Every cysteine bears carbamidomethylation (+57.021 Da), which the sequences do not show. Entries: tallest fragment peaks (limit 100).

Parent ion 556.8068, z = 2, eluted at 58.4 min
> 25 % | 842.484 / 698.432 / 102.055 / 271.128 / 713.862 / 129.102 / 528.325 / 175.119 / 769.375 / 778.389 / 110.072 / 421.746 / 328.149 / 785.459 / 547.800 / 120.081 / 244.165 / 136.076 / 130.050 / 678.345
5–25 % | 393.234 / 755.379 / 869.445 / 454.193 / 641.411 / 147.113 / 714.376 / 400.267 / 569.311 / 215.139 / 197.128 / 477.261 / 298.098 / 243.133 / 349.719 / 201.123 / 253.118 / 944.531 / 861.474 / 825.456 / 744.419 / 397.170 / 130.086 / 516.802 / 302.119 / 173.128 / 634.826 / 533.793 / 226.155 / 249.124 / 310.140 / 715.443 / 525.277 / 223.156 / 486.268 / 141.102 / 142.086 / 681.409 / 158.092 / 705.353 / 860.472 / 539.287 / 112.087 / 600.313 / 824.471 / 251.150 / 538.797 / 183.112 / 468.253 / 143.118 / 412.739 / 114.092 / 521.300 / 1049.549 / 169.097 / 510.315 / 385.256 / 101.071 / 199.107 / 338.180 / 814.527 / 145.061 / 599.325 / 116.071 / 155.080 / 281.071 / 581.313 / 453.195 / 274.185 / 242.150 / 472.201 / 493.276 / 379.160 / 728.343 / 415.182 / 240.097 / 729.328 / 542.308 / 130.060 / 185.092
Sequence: (+27.99)-LEGSGLQRPK (90%)
Mods: formylation on the N-terminus
Formula: C47H81N15O16
Mass error: +0.4 ppm
Explained intensity: 54%
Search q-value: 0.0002
Protein match: Protein-glutamine gamma-glutamyltransferase K (Tgm1, Q9JLF6)
Protein positions: 727-736
Precursor neutral mass: 1111.599 Da
Stretches of unproven order: none
Peak assignments: 147.11 = y1, 244.17 = y2, 400.27 = y3, 528.33 = y4, 641.41 = y5, 698.43 = y6, 349.72 = y6^2, 785.46 = y7, 393.23 = y7^2, 842.48 = y8, 421.75 = y8^2, 486.27 = y9^2, 142.09 = b1, 271.13 = b2, 328.15 = b3, 415.18 = b4, 472.20 = b5, 869.45 = b8, 129.10 = y1-18, 130.09 = y1-17, 226.16 = y2-18, 510.32 = y4-18, 681.41 = y6-17, 824.47 = y8-18, 825.46 = y8-17, 412.74 = y8-18^2, 477.26 = y9-18^2, 253.12 = b2-18, 310.14 = b3-18, 397.17 = b4-18, 454.19 = b5-18, 114.09 = a1, 243.13 = a2, 547.80 = parent-18^2, 145.06 = internal-GS, 242.15 = internal-LQ, 101.07 = immonium Q, 102.06 = immonium E, 112.09 = immonium R-17

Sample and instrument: Sample species: Mus musculus. Sample conditions: genotype: wild type; material: spleen; extract: integral membrane fraction (carbonate-extracted); time: adult. The protein sample was treated with trypsin for digestion.